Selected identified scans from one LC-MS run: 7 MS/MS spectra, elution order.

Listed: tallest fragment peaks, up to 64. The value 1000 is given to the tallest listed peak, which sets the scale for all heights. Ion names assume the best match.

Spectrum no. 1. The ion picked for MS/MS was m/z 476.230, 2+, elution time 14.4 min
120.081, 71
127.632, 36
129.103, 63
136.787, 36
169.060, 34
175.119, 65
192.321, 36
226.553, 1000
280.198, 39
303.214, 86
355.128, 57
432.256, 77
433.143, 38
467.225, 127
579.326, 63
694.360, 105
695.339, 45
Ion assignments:
immonium F 120.081
b2-H2O 169.060
y1 175.119
y2 303.214
b4-H2O 355.128
y3 432.256
p-H2O²⁺ 467.225
y4 579.326
y5 694.360
Assignment: EGADFEKR, probability 99%
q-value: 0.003

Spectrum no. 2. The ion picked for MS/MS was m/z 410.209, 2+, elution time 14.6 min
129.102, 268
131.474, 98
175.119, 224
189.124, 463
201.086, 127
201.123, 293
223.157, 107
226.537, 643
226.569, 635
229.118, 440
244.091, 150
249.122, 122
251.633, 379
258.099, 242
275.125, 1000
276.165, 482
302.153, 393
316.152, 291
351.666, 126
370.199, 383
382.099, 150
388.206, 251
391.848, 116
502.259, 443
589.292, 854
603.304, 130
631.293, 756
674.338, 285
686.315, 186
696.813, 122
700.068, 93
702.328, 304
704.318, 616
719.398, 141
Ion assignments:
y2 189.124
int GGE 244.091
b5²⁺ 251.633
b2 275.125
b6²⁺ 316.152
b7²⁺ 351.666
b3-H2O 370.199
b3 388.206
b5 502.259
a6 603.304
b6 631.293
a7 674.338
b7 702.328
Assignment: HHIGGEAV, probability 90%
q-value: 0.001

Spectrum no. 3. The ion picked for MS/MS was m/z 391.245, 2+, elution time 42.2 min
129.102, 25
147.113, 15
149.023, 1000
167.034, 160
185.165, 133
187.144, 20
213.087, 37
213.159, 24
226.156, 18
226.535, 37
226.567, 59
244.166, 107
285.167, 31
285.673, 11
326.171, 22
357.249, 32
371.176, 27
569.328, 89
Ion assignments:
y1-H2O 129.102
y1 147.113
a2 185.165
b2 213.159
y2-H2O 226.156
y2 244.166
y5²⁺ 285.167
int IPD 326.171
y3 357.249
y5 569.328
Assignment: VIPDLPK, probability 95%
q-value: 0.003

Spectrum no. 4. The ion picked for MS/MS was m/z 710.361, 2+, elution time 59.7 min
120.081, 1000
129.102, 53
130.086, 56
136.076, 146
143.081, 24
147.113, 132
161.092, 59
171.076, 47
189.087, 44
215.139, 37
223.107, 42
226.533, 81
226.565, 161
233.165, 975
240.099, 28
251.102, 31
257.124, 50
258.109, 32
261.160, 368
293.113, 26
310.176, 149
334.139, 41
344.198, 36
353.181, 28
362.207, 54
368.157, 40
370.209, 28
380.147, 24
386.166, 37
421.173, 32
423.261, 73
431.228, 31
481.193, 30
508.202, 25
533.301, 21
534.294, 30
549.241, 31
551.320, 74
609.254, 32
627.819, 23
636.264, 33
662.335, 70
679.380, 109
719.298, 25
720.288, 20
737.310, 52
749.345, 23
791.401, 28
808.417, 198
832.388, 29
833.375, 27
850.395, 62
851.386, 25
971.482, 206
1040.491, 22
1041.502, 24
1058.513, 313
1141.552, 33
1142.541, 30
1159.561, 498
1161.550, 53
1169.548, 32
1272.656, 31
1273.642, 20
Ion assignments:
immonium F 120.081
y1-H2O 129.102
y1-NH3 130.086
immonium Y 136.076
y1 147.113
int TS-CO 161.092
int TS-H2O 171.076
int TS 189.087
int LT 215.139
int SY-CO 223.107
a2 233.165
int EQ-H2O 240.099
int SY 251.102
int QQ 257.124
int EQ 258.109
b2 261.160
int YE 293.113
y2 310.176
b3-H2O 344.198
b3 362.207
int EQQ-H2O 368.157
int QQL 370.209
int SYE 380.147
int EQQ 386.166
int YEQ 421.173
y3 423.261
b4-H2O 431.228
int TSYE 481.193
int SYEQ 508.202
y4-NH3 534.294
y4 551.320
y10-H2O²⁺ 627.819
y5 679.380
y6 808.417
b7-H2O 851.386
y7 971.482
y8 1058.513
y9-H2O 1141.552
y9-NH3 1142.541
y9 1159.561
y10 1272.656
Assignment: FLTSYEQQLYK, probability 99%
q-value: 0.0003

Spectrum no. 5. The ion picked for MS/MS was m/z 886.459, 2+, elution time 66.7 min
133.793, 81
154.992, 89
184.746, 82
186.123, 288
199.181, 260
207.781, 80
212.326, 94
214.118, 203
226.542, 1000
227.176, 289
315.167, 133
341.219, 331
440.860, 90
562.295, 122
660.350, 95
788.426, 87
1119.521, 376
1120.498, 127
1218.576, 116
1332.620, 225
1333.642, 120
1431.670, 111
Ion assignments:
y2-H2O 186.123
a2 199.181
int NV 214.118
b2 227.176
y3-H2O 315.167
b3 341.219
y6 660.350
y7 788.426
y10 1119.521
y11 1218.576
y12 1332.620
y13 1431.670
Assignment: ILNVNVDTDQVDIEGK, probability 90%
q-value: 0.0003

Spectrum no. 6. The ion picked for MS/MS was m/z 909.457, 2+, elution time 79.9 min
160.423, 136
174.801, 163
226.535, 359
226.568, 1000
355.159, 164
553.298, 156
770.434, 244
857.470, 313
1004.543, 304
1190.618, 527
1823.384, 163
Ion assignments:
int PNLEV 553.298
y7 770.434
y8 857.470
y9 1004.543
y10 1190.618
Assignment: VEGNEVWFSPNLEVAK, probability 90%
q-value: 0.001

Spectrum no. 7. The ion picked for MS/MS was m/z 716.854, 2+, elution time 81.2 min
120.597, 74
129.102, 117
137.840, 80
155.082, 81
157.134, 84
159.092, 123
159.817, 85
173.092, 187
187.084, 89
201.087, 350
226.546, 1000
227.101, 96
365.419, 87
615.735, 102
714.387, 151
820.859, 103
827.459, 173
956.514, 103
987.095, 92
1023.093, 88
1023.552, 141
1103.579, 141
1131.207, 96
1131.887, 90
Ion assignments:
y1-H2O 129.102
a2 173.092
b2 201.087
y6 714.387
y7 827.459
y8 956.514
y9 1103.579
Assignment: AEEFELYFGTVK, probability 90%
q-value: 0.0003

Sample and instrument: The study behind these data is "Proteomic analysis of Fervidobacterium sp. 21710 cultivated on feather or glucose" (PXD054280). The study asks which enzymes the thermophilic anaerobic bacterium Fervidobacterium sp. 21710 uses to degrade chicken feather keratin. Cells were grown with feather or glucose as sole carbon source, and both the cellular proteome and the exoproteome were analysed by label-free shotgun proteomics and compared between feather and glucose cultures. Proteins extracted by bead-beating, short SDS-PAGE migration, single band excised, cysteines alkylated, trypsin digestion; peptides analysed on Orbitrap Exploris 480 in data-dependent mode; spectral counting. Proteins were digested with trypsin. MS instrument: Orbitrap Exploris 480.